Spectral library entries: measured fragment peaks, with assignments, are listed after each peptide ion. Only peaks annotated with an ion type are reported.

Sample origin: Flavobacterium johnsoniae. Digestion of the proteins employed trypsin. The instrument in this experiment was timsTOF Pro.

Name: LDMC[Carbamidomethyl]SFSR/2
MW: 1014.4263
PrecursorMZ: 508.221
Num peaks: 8
245.127 6 y2-NH3
392.189 10 y3-NH3
394.164 7 y6(2+)
409.221 10 y3
496.249 61 y4
656.280 93 y5
787.322 77 y6
902.349 100 y7
Posterior probability: 0.99

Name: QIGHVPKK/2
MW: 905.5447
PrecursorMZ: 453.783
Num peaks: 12
294.158 14 GHV internal
372.262 51 y3
389.750 11 y7(2+)
418.220 26 b4-H2O
419.212 53 b4-NH3
444.771 9 prec-H2O(2+)
471.327 21 y4
517.289 41 b5-H2O
518.272 67 b5-NH3
632.350 13 b6
665.410 100 y6
778.501 15 y7
Posterior probability: 0.99